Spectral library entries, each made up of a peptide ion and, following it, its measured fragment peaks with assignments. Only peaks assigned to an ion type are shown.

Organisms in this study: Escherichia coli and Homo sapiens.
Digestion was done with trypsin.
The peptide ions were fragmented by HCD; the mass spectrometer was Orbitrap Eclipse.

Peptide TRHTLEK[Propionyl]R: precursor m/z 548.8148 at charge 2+
84.045 24 E-H2O immonium
86.097 12 L/I immonium
102.055 12 E immonium
110.071 71 H immonium
112.087 32 R-NH3 immonium
157.109 16 y1-H2O
158.092 21 y1-NH3
175.119 100 y1
241.130 34 b2-NH3
258.157 24 b2
342.213 20 y2-NH3
359.241 71 y2
411.236 25 y6-H2O(2+)
420.241 23 y6(2+)
488.283 12 y3
539.810 30 prec-H2O(2+)
540.304 62 prec-NH3(2+)
702.415 26 y5
710.396 11 a6
738.388 57 b6
839.473 58 y6
922.511 23 b7
ID confidence: strong, 90%